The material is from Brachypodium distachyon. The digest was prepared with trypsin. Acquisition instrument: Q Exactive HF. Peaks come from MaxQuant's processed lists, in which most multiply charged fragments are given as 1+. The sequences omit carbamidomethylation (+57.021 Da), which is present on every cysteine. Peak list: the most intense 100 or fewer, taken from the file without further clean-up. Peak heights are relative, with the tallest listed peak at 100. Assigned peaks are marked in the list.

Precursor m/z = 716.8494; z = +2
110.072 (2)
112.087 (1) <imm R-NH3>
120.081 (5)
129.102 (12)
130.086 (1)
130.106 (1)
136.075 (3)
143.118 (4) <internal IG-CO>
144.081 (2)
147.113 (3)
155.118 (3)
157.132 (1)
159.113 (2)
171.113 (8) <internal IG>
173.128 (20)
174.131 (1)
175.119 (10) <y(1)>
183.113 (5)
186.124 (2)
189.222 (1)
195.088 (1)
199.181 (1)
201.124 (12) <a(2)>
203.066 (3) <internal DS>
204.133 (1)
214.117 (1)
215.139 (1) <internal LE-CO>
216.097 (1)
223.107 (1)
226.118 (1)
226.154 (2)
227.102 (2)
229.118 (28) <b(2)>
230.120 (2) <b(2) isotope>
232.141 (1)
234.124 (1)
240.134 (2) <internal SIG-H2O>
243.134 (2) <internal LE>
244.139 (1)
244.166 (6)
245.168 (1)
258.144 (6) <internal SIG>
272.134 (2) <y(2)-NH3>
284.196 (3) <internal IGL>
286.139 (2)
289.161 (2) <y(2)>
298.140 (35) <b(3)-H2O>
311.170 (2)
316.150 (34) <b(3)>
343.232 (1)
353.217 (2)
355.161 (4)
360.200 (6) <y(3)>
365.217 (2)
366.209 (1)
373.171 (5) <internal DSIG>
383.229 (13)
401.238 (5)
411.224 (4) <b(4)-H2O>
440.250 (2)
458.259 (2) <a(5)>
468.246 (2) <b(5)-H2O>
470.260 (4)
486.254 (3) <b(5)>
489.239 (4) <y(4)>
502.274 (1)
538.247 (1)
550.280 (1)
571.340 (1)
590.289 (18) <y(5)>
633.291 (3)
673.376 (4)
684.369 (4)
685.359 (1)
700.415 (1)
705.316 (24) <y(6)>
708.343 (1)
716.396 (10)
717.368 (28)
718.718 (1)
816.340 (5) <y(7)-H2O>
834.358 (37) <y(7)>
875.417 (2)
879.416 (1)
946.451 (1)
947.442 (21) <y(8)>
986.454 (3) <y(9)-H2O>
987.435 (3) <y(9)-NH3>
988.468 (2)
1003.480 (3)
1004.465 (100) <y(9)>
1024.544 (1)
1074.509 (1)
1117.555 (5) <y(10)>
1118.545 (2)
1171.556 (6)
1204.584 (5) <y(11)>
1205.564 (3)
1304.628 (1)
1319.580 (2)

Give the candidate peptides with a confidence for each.
LDSIGLEN[Deamidated]TEANR
ID confidence: near certain, 99%

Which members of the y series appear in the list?
y1, y2, y3, y4, y5, y6, y7, y8, y9, y10 and y11.

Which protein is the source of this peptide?
Fructose-bisphosphate aldolase (LOC100836194, I1IN47), residues 73 to 85.

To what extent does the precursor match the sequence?
Error in ppm: +0.1 (calculated m/z 716.8494).